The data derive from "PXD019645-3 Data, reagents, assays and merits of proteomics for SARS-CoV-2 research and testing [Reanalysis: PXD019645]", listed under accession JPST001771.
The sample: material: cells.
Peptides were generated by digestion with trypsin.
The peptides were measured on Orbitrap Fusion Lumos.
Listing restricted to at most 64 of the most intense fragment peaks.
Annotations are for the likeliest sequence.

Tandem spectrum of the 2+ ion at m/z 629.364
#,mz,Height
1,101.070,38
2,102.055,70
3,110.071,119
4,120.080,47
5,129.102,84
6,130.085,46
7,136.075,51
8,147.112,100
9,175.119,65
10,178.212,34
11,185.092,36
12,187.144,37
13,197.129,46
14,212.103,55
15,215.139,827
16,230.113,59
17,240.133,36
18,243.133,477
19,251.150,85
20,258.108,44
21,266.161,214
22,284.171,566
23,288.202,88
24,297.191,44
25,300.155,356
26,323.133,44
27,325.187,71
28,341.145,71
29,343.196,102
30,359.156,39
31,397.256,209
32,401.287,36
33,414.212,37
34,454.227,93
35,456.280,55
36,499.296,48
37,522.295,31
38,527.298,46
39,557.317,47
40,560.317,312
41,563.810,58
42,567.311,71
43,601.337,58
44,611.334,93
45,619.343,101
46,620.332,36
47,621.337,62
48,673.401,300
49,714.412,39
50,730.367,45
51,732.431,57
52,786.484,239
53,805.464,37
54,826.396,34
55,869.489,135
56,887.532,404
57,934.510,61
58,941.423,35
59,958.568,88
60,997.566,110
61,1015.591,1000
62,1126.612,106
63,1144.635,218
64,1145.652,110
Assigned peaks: 147.112: y1 +K, 284.171: y2 +H, 397.256: y3 +I, 560.317: y4 +Y, 673.401: y5 +L, 786.484: y6 +L, 887.532: y7 +T, 958.568: y8 +A, 1015.591: y9 +G, 1144.635: y10 +E, 243.133: b2 +IE, 300.155: b3 +G, 129.102: y1-H2O, 130.085: y1-NH3, 266.161: y2-H2O, 499.296: y9-H2O++, 1126.612: y10-H2O, 563.810: y10-H2O++, 454.227: b5-H2O, 567.311: b6-H2O, 215.139: a2, 212.103: int(GAT-H2O), 230.113: int(GAT), 251.150: int(IH), 258.108: int(EGA), 343.196: int(GATL), 359.156: int(EGAT), 414.212: int(YIH), 527.298: int(LYIH), 102.055: imm E, 110.071: imm H, 136.075: imm Y
Peptide candidates: {"IEGATLLYIHK": "very high, 99%"}
Explained intensity: 78%
Bonds covered: 10 of 10
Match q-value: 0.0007
Precursor neutral mass: 1256.713 Da
Order not fixed by the main ion series: none